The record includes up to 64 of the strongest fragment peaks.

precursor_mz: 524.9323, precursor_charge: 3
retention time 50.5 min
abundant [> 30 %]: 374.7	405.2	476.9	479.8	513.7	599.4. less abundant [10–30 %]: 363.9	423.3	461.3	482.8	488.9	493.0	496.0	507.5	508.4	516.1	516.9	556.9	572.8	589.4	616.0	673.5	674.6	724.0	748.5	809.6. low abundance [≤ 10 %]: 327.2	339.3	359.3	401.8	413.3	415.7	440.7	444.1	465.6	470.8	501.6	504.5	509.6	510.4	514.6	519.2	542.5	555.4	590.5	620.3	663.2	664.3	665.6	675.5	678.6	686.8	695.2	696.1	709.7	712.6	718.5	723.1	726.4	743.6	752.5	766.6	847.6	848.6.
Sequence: no peptide assigned
Measured neutral mass: 1571.775 Da

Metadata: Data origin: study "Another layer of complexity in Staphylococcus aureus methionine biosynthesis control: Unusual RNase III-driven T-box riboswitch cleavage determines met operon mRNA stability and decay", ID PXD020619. Organism: Staphylococcus aureus subsp. aureus str. Newman. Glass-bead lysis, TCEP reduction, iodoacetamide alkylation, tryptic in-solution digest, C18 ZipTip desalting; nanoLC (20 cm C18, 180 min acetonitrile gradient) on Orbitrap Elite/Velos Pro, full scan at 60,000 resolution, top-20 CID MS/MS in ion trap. Protease: trypsin. Fragmentation used: CID. Expect fragment mass errors of up to 0.5 m/z.